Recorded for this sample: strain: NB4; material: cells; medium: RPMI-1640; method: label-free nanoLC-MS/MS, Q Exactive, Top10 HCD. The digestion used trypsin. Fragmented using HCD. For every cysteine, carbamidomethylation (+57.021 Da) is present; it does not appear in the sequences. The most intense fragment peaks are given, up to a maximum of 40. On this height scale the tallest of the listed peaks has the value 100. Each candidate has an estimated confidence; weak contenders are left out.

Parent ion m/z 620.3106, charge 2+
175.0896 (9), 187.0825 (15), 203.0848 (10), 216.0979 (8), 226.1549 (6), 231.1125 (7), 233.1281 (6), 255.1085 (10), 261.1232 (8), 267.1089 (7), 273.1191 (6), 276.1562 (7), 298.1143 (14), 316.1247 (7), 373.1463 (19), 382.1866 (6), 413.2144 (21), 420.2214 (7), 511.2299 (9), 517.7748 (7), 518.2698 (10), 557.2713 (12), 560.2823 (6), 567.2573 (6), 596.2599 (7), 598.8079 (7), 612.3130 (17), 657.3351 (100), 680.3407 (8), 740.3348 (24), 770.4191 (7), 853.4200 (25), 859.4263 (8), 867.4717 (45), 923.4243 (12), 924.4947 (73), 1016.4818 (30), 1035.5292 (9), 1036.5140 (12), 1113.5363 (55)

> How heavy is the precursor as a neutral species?
A neutral mass of 1238.607 Da follows from (m/z − 1.00728) × 2.

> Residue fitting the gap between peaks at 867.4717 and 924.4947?
Here the gap is 57.0230, a match for glycine (G) with its residue mass of 57.0215.

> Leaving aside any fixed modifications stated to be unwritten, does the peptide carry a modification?
Yes, the following: carbamylation on the N-terminus.

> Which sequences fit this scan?
1. (carb)-GSQGPLPFHEK, 0.99

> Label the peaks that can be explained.
- int SQ, 216.10
- int SQG-18, 255.11
- int HE, 267.11
- int SQG, 273.12
- y2, 276.16
- b3-18, 298.11
- b3, 316.12
- b4, 373.15
- int PFH, 382.19
- y3, 413.21
- int PFHE, 511.23
- y9-18^2+, 517.77
- y9-17^2+, 518.27
- y4, 560.28
- y5, 657.34
- b7, 680.34
- y6, 770.42
- y7, 867.47
- y8, 924.49
- y9-17, 1035.53

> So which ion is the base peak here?
m/z 657.3351 is identified as y5, representing the last 5 residues (PFHEK), charge 1+.